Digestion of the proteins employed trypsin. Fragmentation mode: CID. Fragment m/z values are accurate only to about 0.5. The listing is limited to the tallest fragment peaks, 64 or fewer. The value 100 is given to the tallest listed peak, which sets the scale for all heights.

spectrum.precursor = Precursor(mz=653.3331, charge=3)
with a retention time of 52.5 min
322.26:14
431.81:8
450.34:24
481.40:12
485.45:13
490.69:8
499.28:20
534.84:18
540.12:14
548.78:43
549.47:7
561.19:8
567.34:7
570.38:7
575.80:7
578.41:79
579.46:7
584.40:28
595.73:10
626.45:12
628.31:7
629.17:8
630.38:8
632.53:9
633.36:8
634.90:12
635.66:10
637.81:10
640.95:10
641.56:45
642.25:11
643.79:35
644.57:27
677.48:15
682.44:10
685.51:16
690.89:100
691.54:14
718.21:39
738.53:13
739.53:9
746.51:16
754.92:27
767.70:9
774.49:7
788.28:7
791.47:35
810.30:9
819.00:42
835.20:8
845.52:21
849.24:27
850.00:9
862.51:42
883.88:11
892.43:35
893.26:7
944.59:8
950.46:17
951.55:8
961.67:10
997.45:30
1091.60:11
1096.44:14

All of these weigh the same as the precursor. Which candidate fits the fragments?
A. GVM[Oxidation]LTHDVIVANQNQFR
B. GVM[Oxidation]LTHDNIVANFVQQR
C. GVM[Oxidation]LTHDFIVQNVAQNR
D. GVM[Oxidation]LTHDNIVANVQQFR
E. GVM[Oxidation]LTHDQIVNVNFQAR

Which one? D, GVM[Oxidation]LTHDNIVANVQQFR. Matched ions (b and y): 6 for A, 13 for B, 3 for C, 19 for D and 2 for E.

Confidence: almost certain
Fragment ions:
322.26	y(2)
431.81	y(7) 2+
450.34	y(3)
481.40	y(8) 2+
499.28	b(9) 2+
548.78	b(10) 2+
578.41	y(4)
579.46	y(4) M+1
584.40	b(11) 2+
632.53	b(12)-H2O 2+
641.56	b(12) 2+
677.48	y(5)
690.89	b(13) 2+
754.92	b(14) 2+
774.49	y(6)-NH3
791.47	y(6)
819.00	b(15) 2+
845.52	y(7)-NH3
862.51	y(7)
892.43	b(16) 2+
944.59	y(8)-NH3
961.67	y(8)
997.45	b(9)